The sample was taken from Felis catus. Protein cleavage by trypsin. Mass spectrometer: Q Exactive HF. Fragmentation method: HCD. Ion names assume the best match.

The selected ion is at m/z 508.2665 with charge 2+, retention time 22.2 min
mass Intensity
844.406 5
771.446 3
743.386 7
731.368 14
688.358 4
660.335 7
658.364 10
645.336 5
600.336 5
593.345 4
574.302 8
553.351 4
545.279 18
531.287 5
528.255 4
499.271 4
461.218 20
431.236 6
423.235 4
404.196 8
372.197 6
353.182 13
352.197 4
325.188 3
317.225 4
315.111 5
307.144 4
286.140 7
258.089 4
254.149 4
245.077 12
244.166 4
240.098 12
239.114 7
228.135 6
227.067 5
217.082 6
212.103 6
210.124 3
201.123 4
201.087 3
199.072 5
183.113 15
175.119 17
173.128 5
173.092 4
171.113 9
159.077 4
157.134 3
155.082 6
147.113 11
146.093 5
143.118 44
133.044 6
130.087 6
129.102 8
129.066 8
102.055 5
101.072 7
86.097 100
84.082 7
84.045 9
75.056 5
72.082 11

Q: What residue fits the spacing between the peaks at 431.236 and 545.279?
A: Difference 114.043, in line with asparagine (N) (residue mass 114.043).

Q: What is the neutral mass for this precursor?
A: 1014.518 Da = 2 × (m/z − 1.00728).

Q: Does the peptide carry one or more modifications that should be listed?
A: No modifications to list.

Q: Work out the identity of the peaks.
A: 175.119: y1, 431.236: y4, 545.279: y5, 658.364: y6, 771.446: y7, 245.077: b2, 528.255: y5-NH3, 227.067: b2-H2O, 102.055: a1, 217.082: a2, 84.045: E-H2O immonium, 86.097: L/I immonium

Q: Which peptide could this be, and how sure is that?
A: EDLLNNAAR
Assignment confidence: 0.99
Alternative assignments: none close
Likely co-fragmented peptide: QQLAIGPC[+57.0215]K [z=2] - 147.113: y1, 307.144: y2, 404.196: y3, 461.218: y4, 574.302: y5, 645.336: y6